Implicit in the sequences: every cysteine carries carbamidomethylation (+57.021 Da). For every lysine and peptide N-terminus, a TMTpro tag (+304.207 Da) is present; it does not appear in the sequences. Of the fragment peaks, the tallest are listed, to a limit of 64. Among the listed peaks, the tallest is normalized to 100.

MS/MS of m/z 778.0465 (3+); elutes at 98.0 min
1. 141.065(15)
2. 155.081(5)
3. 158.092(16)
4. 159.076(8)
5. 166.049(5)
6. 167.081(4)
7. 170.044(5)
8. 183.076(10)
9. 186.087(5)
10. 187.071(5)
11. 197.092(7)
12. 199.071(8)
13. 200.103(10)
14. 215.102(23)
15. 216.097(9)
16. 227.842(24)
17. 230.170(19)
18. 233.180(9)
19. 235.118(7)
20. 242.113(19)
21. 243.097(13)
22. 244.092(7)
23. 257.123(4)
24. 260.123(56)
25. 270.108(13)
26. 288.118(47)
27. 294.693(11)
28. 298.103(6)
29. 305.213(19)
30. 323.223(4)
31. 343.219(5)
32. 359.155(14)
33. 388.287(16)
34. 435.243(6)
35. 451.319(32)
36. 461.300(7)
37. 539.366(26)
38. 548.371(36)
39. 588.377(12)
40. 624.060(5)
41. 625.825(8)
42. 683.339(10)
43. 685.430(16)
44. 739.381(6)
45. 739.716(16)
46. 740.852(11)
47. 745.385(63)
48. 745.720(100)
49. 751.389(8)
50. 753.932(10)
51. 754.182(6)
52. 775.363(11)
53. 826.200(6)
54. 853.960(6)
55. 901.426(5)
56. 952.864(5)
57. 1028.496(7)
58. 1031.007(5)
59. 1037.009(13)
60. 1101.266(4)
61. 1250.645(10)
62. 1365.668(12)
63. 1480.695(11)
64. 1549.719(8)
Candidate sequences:
  RVNSLCTDDDS(+79.97)PHK: very likely
Elemental formula: C81[13C]14H157N24[15N]4O35PS
Matched intensity: 38%
Bond coverage: 6 of 13
From protein: Glutamate receptor ionotropic, delta-2 (GRID2, O43424)
Organism: Homo sapiens
Measured neutral mass: 2331.118 Da
Order taken from the database: R1-D8
Fragment annotation:
1. 141.065(15) unknown
2. 155.081(5) unknown
3. 158.092(16) unknown
4. 159.076(8) unknown
5. 166.049(5) unknown
6. 167.081(4) unknown
7. 170.044(5) unknown
8. 183.076(10) unknown
9. 186.087(5) unknown
10. 187.071(5) unknown
11. 197.092(7) unknown
12. 199.071(8) unknown
13. 200.103(10) unknown
14. 215.102(23) unknown
15. 216.097(9) unknown
16. 227.842(24) unknown
17. 230.170(19) unknown
18. 233.180(9) unknown
19. 235.118(7) unknown
20. 242.113(19) unknown
21. 243.097(13) unknown
22. 244.092(7) unknown
23. 257.123(4) unknown
24. 260.123(56) unknown
25. 270.108(13) unknown
26. 288.118(47) unknown
27. 294.693(11) y2++
28. 298.103(6) unknown
29. 305.213(19) cleaved tag
30. 323.223(4) unknown
31. 343.219(5) y3++
32. 359.155(14) unknown
33. 388.287(16) unknown
34. 435.243(6) y5-H3PO4++
35. 451.319(32) y1
36. 461.300(7) unknown
37. 539.366(26) unknown
38. 548.371(36) unknown
39. 588.377(12) y2
40. 624.060(5) unknown
41. 625.825(8) b8++
42. 683.339(10) b9++
43. 685.430(16) y3
44. 739.381(6) unknown
45. 739.716(16) unknown
46. 740.852(11) b10++
47. 745.385(63) precursor-H3PO4+++
48. 745.720(100) precursor-H3PO4+++ isotope
49. 751.389(8) unknown
50. 753.932(10) unknown
51. 754.182(6) unknown
52. 775.363(11) b11-H3PO4++
53. 826.200(6) unknown
54. 853.960(6) unknown
55. 901.426(5) unknown
56. 952.864(5) unknown
57. 1028.496(7) unknown
58. 1031.007(5) unknown
59. 1037.009(13) unknown
60. 1101.266(4) unknown
61. 1250.645(10) b8
62. 1365.668(12) b9
63. 1480.695(11) b10
64. 1549.719(8) b11-H3PO4

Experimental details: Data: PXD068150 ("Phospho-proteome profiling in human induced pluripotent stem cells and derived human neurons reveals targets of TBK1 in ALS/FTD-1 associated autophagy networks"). Sample source (organism): Homo sapiens. Experimental condition: method: TMTpro 18-plex, Orbitrap HCD MS2. The proteins underwent trypsin digestion. Acquired with HCD fragmentation.